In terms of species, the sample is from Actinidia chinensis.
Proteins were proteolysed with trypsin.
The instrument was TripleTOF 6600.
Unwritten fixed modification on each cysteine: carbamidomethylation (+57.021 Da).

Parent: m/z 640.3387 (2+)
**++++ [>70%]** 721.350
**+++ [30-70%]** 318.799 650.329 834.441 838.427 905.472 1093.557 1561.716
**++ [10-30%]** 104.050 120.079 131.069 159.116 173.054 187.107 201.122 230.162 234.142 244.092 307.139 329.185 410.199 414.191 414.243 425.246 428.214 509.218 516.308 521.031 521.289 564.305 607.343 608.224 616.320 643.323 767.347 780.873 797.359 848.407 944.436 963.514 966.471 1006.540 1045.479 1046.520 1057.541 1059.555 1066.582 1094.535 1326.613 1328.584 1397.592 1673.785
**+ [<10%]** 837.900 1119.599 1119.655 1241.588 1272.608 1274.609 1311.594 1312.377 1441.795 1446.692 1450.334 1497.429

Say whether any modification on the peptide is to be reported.
No modification to report.

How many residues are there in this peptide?
Residues: 12.

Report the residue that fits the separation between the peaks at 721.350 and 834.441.
The observed gap, 113.091, agrees with the residue mass of leucine or isoleucine (L/I), 113.084.

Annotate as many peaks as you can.
521.289	y4
650.329	y5 +E
721.350	y6 +A
834.441	y7 +I
905.472	y8 +A
1006.540	y9 +T
1093.557	y10 +S
187.107	b2 +SV
428.214	b5-H2O
120.079	Imm-F

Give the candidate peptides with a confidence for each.
SVSTAIAEAFQR (prob. 99%)

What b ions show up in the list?
b2.

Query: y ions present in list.
y4, y5, y6, y7, y8, y9 and y10.